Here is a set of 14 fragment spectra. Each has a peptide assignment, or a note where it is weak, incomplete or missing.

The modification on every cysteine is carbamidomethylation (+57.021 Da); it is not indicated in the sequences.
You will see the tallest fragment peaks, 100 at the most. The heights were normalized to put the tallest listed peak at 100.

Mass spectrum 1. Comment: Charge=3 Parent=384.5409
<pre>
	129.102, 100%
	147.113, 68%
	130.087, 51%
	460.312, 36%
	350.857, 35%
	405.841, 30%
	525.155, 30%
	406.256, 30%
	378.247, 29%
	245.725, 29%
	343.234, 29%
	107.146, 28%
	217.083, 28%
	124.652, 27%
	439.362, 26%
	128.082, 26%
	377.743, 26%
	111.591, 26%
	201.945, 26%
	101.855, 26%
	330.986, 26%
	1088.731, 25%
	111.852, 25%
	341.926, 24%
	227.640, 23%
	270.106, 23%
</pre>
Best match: no reliable match
Observed mass: 1150.601 Da

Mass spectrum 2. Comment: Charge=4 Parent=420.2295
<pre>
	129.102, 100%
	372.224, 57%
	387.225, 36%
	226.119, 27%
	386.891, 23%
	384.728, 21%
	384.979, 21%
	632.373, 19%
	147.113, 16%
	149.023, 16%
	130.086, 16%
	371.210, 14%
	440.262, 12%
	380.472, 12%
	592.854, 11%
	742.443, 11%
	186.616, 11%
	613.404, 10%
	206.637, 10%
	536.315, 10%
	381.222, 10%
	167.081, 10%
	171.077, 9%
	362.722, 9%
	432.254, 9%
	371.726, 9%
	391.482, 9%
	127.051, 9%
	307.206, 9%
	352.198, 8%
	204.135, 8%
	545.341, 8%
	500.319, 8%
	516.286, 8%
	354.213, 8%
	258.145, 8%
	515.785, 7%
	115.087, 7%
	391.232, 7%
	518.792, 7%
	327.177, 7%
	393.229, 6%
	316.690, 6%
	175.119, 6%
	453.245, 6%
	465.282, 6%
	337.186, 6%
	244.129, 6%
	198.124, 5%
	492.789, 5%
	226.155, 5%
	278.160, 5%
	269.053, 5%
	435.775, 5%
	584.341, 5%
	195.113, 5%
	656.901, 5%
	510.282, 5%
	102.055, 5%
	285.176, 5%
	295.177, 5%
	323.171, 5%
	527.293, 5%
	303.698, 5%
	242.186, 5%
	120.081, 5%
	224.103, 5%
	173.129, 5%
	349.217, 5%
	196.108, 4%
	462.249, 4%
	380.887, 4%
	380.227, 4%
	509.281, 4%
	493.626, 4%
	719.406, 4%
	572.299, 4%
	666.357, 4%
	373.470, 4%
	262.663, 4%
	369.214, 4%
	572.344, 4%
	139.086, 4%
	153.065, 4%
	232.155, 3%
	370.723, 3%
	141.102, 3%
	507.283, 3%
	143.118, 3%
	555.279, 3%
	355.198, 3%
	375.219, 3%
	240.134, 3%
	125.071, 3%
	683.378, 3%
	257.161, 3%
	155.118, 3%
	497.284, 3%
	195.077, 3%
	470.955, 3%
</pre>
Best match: TS(+79.97)PKLSNKELKPQK
How sure: probable, 90%
Also possible: T(+79.97)SPKLSNKELKPQK (outside chance, 10%)
Modified residues: phosphorylation on S2; Precursor error: +1.6 ppm; Taxon: Homo sapiens; Observed mass: 1676.889 Da
Explained peaks (best match):
  102.055 immonium E
  129.102 y1-H2O
  130.086 y1-NH3
  147.113 y1
  171.077 b2-H3PO4
  186.616 y3++
  257.161 y2-H2O
  258.145 y2-NH3
  269.053 b2
  307.206 y5++
  354.213 y3-H2O
  355.198 y3-NH3
  362.722 y6-H2O++
  371.726 y6++
  372.224 y3
  435.775 y7++
  500.319 y4
  536.315 y9++
  584.341 y10-NH3++
  592.854 y10++
  613.404 y5
  656.901 y11++
  742.443 y6

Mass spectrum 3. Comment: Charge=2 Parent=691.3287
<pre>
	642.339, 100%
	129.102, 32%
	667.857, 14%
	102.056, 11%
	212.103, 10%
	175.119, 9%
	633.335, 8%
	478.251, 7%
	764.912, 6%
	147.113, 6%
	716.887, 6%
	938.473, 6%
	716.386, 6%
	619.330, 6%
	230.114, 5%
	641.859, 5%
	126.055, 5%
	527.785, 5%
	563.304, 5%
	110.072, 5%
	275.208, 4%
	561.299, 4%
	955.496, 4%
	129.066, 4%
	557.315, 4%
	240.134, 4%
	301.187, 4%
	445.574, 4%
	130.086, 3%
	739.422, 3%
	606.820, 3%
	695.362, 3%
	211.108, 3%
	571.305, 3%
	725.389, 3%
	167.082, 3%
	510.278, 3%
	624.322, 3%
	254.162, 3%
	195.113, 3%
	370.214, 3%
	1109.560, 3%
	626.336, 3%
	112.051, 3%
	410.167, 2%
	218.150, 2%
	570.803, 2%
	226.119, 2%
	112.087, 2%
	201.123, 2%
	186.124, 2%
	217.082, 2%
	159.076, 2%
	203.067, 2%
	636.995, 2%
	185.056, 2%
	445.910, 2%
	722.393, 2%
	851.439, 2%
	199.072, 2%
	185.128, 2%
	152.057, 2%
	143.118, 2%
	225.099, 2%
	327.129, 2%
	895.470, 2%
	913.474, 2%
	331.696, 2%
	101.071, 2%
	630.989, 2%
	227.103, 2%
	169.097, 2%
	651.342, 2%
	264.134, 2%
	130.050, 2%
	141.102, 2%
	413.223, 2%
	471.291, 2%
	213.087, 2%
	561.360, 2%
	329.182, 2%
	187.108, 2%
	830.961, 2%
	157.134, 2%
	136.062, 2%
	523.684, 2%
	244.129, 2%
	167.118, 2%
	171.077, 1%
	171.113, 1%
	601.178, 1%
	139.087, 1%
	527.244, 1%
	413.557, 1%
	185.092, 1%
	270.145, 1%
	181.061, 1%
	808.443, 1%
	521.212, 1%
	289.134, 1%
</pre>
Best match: ASAVSELS(+79.97)PRER
How sure: secure, 99%
Modified residues: phosphorylation on S8; Precursor error: +2.2 ppm; Taxon: Homo sapiens; Observed mass: 1380.643 Da
Explained peaks:
  102.056 immonium E
  112.087 immonium R-NH3
  159.076 b2
  175.119 y1
  212.103 b3-H2O
  230.114 b3
  301.187 a4
  329.182 b4
  370.214 y6-H3PO4++
  478.251 y8-H3PO4++
  527.244 y8++
  527.785 y9-H3PO4++
  557.315 y4
  563.304 y10-H3PO4++
  606.820 y11-H3PO4++
  626.336 y5-H3PO4
  642.339 precursor-H3PO4++
  739.422 y6-H3PO4
  955.496 y8-H3PO4
  1109.560 b11-H3PO4

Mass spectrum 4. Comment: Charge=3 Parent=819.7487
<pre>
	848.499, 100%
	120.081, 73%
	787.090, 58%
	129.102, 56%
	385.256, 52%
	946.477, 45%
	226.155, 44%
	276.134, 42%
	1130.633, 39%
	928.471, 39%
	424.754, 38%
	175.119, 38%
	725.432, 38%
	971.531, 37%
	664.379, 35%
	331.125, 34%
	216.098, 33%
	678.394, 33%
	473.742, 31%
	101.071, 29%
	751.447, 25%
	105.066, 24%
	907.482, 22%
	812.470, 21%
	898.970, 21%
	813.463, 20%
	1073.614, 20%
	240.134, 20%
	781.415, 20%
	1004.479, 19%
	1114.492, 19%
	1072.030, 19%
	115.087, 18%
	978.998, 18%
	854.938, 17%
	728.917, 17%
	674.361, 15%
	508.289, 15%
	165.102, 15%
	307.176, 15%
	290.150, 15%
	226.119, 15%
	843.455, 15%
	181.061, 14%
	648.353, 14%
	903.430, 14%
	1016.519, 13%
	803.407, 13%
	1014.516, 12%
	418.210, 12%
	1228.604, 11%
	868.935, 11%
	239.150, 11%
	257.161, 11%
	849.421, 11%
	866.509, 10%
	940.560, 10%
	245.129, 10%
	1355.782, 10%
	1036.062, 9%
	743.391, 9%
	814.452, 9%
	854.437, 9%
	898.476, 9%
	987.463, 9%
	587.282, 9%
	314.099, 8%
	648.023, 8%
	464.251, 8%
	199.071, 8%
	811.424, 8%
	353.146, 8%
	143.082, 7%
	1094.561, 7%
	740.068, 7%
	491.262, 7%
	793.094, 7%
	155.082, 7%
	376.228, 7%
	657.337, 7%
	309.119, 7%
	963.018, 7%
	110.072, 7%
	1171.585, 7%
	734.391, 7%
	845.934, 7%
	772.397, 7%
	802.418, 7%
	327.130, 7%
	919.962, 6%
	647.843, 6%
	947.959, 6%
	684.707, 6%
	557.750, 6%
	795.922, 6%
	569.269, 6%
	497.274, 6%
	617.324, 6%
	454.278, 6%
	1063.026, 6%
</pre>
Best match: AAFQKQNDTPKGPQPPTVS(+79.97)PIR
How sure: probable, 95%
Modified residues: phosphorylation on S19; Precursor error: +1.2 ppm; Taxon: Homo sapiens; Observed mass: 2456.224 Da
Explained peaks:
  101.071 immonium Q
  115.087 a2
  120.081 immonium F
  143.082 b2
  155.082 internal-GP
  175.119 y1
  226.119 internal-PQ
  226.155 internal-PK
  257.161 internal-QK
  276.134 internal-FQ
  290.150 b3
  331.125 internal-NDT
  376.228 y7-H3PO4++
  385.256 y3
  418.210 b4
  424.754 y8-H3PO4++
  454.278 y4-H3PO4
  473.742 y8++
  508.289 internal-PKGPQ
  657.337 b6-NH3
  674.361 b6
  678.394 y13-H3PO4++
  728.917 y14-H3PO4++
  751.447 y7-H3PO4
  772.397 y20+++
  787.090 precursor-H3PO4+++
  843.455 y16-H3PO4++
  848.499 y8-H3PO4
  849.421 y7
  903.430 b8
  907.482 y17-H3PO4++
  928.471 y8-H2O
  946.477 y8
  947.959 y17-NH3++
  971.531 y18-H3PO4++
  1004.479 b9
  1073.614 y10-H3PO4
  1130.633 y11-H3PO4
  1171.585 y10
  1228.604 y11
  1355.782 y13-H3PO4

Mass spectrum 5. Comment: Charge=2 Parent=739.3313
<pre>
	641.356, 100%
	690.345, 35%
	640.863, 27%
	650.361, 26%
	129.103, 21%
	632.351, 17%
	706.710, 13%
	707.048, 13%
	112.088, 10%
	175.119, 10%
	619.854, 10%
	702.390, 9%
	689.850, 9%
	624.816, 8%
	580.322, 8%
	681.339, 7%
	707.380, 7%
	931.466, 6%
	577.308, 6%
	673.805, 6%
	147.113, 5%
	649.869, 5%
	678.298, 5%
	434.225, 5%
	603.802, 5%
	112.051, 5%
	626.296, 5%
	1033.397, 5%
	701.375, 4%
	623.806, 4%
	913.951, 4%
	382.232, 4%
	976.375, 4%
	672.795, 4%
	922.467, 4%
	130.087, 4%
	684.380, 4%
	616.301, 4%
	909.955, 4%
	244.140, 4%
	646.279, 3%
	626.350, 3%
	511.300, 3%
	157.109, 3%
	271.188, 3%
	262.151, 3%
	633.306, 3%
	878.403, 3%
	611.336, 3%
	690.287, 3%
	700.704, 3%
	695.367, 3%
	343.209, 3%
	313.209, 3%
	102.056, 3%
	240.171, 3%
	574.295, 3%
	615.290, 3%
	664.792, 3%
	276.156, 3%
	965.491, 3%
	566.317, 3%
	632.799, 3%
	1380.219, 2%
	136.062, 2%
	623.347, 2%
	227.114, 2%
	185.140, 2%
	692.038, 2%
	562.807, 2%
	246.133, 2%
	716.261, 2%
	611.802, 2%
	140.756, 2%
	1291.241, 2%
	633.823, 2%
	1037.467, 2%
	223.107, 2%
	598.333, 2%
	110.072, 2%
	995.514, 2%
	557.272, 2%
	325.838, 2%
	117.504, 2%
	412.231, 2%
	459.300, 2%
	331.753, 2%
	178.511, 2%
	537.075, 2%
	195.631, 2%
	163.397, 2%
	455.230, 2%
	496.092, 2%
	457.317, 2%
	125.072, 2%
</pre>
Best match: not identified
Observed mass: 1476.648 Da

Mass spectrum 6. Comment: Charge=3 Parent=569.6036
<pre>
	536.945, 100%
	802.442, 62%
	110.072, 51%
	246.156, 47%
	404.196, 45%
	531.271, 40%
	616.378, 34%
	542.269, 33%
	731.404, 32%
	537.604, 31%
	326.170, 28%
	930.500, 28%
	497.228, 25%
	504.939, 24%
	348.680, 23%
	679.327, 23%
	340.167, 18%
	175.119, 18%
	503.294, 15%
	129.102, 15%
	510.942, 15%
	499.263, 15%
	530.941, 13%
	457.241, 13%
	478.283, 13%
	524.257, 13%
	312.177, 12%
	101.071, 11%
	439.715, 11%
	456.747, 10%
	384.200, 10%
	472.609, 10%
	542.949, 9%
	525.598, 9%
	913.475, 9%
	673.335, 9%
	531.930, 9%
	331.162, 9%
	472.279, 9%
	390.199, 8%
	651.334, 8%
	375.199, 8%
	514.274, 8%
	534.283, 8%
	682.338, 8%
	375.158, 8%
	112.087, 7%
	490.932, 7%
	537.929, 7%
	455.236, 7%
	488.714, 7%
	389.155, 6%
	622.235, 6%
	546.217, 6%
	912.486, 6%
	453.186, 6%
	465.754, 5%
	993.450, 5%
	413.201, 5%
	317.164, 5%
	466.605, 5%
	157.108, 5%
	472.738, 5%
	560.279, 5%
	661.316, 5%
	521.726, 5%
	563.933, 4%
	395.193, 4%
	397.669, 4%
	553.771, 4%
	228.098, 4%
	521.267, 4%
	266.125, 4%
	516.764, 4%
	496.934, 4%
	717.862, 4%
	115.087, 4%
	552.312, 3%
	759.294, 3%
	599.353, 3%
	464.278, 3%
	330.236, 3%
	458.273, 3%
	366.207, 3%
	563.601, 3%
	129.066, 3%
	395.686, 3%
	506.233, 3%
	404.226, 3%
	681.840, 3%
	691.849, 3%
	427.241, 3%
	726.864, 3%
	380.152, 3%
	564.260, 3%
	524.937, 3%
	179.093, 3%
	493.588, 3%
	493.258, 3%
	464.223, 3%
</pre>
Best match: RSAS(+79.97)ASHQADIKEAR
How sure: uncertain, 55%
Also possible: RS(+79.97)ASASHQADIKEAR (uncertain, 40%)
Taxon: Homo sapiens; Observed mass: 1705.789 Da
Explained peaks (best match):
  101.071 immonium Q
  110.072 immonium H
  112.087 immonium R-NH3
  157.108 y1-H2O
  175.119 y1
  246.156 y2
  266.125 internal-HQ
  340.167 b7-H3PO4++
  366.207 y6++
  375.199 y3
  380.152 b7-H2O++
  384.200 b4-H3PO4
  389.155 b7++
  404.196 b8-H3PO4++
  439.715 b9-H3PO4++
  453.186 b8++
  455.236 b5-H3PO4
  456.747 y8-H2O++
  457.241 y8-NH3++
  465.754 y8++
  497.228 b10-H3PO4++
  503.294 y4
  534.283 y9++
  536.945 precursor-H3PO4+++
  542.269 b6-H3PO4
  546.217 b10++
  553.771 b11-H3PO4++
  563.601 precursor-H2O+++
  563.933 precursor-NH3+++
  564.260 precursor-NH3+++ iso1
  599.353 y5-NH3
  616.378 y5
  622.235 b6-H2O
  679.327 b7-H3PO4
  682.338 b13-H3PO4++
  717.862 b14-H3PO4++
  726.864 y14-H3PO4++
  731.404 y6
  759.294 b7-H2O
  802.442 y7
  912.486 y8-H2O
  913.475 y8-NH3
  930.500 y8
  993.450 b10-H3PO4

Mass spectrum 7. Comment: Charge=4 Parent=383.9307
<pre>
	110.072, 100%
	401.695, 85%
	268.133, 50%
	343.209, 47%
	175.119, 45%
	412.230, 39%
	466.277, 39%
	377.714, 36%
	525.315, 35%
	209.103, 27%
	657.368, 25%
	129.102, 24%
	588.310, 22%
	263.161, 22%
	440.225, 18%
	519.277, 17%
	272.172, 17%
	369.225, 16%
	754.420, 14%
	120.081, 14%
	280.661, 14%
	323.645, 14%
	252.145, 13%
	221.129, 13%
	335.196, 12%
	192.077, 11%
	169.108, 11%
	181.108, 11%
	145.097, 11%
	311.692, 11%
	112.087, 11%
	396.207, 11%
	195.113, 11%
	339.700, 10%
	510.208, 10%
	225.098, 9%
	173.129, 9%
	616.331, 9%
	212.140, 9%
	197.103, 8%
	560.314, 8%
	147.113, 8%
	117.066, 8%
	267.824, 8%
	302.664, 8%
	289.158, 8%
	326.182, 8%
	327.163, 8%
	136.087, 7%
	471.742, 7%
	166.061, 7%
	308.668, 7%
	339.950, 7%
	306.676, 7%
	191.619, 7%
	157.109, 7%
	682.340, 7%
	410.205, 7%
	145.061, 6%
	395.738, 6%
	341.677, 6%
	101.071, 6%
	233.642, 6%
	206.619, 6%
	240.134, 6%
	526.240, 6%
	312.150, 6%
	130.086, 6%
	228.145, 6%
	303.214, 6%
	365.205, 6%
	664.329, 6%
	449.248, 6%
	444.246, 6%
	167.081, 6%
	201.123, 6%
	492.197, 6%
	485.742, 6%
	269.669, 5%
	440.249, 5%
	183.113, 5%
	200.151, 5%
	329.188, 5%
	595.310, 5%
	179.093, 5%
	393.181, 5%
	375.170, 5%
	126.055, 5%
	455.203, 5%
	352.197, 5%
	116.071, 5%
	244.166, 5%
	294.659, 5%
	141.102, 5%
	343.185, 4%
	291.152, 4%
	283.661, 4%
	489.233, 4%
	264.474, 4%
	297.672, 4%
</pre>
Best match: AHTFSHPPS(+79.97)STKR
How sure: uncertain, 40%
Also possible: AHTFSHPPSS(+79.97)TKR (uncertain, 40%); AHTFSHPPSST(+79.97)KR (outside chance, 20%)
Taxon: Homo sapiens; Observed mass: 1531.694 Da
Explained peaks (best match):
  110.072 immonium H
  112.087 immonium R-NH3
  120.081 immonium F
  157.109 y1-H2O
  175.119 y1
  181.108 a2
  209.103 b2
  280.661 y5-H3PO4++
  303.214 y2
  329.188 y6-H3PO4++
  377.714 y7-H3PO4++
  526.240 b5-H2O
  560.314 y5-H3PO4
  657.368 y6-H3PO4
  682.340 y12-H3PO4++
  754.420 y7-H3PO4

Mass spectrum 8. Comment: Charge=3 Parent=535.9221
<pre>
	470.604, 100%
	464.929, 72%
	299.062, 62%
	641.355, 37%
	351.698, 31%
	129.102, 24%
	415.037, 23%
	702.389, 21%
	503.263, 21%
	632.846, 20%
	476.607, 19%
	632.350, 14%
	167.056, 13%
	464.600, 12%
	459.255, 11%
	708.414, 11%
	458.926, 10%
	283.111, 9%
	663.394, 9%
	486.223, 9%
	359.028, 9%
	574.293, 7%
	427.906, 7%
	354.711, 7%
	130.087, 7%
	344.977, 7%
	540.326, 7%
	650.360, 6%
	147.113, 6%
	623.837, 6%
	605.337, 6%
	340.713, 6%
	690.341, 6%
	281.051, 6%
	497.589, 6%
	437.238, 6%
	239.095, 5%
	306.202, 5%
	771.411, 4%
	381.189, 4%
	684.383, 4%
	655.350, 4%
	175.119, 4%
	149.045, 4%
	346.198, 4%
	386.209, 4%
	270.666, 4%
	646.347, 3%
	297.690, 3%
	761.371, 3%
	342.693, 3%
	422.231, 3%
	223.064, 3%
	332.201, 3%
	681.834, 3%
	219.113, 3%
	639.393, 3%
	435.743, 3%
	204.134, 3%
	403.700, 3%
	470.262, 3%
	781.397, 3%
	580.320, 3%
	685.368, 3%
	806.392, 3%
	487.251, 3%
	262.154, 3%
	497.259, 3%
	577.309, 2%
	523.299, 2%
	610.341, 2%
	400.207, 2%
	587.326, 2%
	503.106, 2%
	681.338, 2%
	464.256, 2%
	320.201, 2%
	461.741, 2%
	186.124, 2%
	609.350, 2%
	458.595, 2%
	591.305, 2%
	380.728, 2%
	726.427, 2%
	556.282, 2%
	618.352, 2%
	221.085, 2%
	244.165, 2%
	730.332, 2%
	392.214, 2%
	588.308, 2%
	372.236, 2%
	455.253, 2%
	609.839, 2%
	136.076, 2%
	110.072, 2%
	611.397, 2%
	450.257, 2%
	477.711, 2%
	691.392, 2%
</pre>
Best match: KSRVS(+79.97)VS(+79.97)PGRTSGK
How sure: probable, 90%
Also possible: KS(+79.97)RVSVS(+79.97)PGRTSGK (outside chance, 10%)
Modified residues: phosphorylation on S5 and phosphorylation on S7; Precursor error: +0.5 ppm; Taxon: Homo sapiens; Observed mass: 1604.744 Da
Explained peaks (best match):
  129.102 y1-H2O
  130.087 y1-NH3
  147.113 y1
  186.124 y2-H2O
  204.134 y2
  270.666 b5-H3PO4++
  320.201 b6-H3PO4++
  342.693 y7-H2O++
  351.698 y7++
  372.236 b3
  386.209 y8-H3PO4++
  392.214 y4
  403.700 b7-H3PO4++
  435.743 y9-H3PO4++
  503.263 precursor-H3PO4+++
  540.326 b5-H3PO4
  587.326 y6-H2O
  588.308 y6-NH3
  605.337 y6
  639.393 b6-H3PO4
  681.338 b13-H3PO4++
  681.834 b13-H3PO4++ iso1
  684.383 y7-H2O
  685.368 y7-NH3
  690.341 y13-H3PO4++
  702.389 y7
  730.332 b13++
  771.411 y8-H3PO4
  806.392 b7-H3PO4

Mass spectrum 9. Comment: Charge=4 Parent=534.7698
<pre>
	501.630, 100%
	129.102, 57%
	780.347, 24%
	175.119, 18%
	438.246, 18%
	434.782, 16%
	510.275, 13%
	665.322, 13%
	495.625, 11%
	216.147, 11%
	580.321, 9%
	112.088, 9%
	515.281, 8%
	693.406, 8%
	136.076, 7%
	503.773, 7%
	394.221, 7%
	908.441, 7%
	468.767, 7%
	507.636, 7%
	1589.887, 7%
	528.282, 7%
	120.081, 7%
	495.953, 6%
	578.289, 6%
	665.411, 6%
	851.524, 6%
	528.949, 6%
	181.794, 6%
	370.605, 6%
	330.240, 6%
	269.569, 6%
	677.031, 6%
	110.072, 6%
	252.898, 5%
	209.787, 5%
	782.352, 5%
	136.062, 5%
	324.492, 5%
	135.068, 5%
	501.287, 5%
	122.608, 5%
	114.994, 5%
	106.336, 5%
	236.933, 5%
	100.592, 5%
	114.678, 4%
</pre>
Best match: unknown
Observed mass: 2135.050 Da

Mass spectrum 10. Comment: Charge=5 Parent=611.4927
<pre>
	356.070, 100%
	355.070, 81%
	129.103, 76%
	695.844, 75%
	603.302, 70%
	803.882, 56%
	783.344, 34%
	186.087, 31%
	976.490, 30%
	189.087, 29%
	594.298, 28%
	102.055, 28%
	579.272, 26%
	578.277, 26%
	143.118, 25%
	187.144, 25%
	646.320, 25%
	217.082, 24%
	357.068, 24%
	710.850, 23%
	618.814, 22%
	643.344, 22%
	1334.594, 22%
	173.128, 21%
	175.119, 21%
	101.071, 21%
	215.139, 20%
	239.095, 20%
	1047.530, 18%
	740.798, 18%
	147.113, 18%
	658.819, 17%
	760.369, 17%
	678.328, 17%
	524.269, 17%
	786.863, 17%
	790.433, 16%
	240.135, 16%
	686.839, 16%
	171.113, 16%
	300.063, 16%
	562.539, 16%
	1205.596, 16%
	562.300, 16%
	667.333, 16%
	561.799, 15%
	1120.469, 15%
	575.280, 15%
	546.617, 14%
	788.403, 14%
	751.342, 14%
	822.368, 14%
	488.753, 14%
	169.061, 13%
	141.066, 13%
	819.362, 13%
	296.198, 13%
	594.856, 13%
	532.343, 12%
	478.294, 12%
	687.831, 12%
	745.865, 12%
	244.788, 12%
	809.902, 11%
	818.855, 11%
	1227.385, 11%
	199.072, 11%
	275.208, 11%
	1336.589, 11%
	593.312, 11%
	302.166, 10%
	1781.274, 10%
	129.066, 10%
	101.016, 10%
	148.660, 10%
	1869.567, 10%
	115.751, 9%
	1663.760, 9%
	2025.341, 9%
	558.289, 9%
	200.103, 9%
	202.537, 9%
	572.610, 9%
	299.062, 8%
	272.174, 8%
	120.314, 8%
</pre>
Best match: unknown
Observed mass: 3052.427 Da

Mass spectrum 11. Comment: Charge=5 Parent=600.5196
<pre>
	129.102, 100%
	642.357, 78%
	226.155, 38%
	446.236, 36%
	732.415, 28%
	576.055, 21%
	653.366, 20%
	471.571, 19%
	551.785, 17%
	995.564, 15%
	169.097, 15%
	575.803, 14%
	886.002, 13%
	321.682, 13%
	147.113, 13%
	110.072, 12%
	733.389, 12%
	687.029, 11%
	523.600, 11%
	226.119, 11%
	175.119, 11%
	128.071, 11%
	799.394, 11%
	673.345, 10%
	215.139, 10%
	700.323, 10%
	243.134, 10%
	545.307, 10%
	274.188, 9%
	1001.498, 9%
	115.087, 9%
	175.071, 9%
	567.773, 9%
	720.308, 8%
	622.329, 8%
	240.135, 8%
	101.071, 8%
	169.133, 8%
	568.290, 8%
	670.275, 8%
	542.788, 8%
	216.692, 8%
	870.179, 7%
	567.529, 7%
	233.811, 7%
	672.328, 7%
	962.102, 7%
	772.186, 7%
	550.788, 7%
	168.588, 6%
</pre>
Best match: no confident match
Observed mass: 2997.562 Da

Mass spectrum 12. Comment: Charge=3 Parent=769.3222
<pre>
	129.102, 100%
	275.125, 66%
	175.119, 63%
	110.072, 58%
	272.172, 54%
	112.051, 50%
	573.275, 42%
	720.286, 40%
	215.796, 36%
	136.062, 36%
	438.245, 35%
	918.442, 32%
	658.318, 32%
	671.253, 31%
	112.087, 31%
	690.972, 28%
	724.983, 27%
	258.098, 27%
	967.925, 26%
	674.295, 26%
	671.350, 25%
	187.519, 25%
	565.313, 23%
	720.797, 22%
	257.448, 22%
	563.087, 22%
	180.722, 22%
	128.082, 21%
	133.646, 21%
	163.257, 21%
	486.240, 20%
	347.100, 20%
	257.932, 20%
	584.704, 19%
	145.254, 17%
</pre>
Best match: unassigned
Observed mass: 2304.945 Da

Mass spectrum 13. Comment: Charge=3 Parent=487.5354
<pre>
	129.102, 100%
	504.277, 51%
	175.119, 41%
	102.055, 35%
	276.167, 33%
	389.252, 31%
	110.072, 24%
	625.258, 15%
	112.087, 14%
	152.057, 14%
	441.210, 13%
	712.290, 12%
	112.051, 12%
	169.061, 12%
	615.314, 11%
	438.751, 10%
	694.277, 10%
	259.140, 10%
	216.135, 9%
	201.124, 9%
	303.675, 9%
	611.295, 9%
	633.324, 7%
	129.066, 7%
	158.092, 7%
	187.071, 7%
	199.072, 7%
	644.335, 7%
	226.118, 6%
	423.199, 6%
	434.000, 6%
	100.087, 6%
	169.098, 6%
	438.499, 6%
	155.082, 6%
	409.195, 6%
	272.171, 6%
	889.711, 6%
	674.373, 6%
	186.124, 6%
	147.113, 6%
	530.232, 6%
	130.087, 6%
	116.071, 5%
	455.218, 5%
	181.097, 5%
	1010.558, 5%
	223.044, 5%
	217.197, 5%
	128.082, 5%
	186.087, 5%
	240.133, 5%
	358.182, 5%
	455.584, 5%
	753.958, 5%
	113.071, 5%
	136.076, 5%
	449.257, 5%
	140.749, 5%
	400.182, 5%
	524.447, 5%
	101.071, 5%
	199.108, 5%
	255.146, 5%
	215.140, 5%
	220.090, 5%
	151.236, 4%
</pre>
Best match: EGGS(+79.97)KSDSEDITR
How sure: uncertain, 45%
Also possible: EGGSKS(+79.97)DSEDITR (outside chance, 30%); EGGSKSDS(+79.97)EDITR (outside chance, 20%)
Taxon: Homo sapiens; Observed mass: 1459.584 Da
Explained peaks (best match):
  102.055 a1
  112.087 immonium R-NH3
  158.092 y1-NH3
  169.061 b2-H2O
  175.119 y1
  186.124 y3-H2O++
  187.071 b2
  259.140 y2-NH3
  276.167 y2
  389.252 y3
  409.195 y7-H2O++
  441.210 b5-H3PO4
  504.277 y4
  615.314 y5-H2O
  633.324 y5

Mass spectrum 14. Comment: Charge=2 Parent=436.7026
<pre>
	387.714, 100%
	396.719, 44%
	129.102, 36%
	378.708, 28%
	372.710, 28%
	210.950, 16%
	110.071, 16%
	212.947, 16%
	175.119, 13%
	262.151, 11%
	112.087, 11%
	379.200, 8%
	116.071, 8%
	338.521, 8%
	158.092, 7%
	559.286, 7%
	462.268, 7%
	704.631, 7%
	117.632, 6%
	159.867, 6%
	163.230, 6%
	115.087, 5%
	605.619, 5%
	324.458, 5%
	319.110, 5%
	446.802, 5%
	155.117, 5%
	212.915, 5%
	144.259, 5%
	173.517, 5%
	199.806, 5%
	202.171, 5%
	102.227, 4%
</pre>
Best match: RSS(+79.97)TVSR
How sure: uncertain, 50%
Also possible: RS(+79.97)STVSR (uncertain, 40%)
Taxon: Homo sapiens; Observed mass: 871.391 Da
Explained peaks (best match):
  112.087 immonium R-NH3
  158.092 y1-NH3
  175.119 y1
  262.151 y2
  387.714 precursor-H3PO4++
  462.268 y4

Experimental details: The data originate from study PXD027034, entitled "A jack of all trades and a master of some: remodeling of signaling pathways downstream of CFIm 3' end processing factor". Biological source: Homo sapiens. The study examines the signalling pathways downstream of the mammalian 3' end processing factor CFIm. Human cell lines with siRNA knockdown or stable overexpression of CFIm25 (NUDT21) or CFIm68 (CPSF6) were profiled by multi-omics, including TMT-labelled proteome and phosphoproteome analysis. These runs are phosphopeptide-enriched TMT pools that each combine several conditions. MS instrument: Q Exactive HF.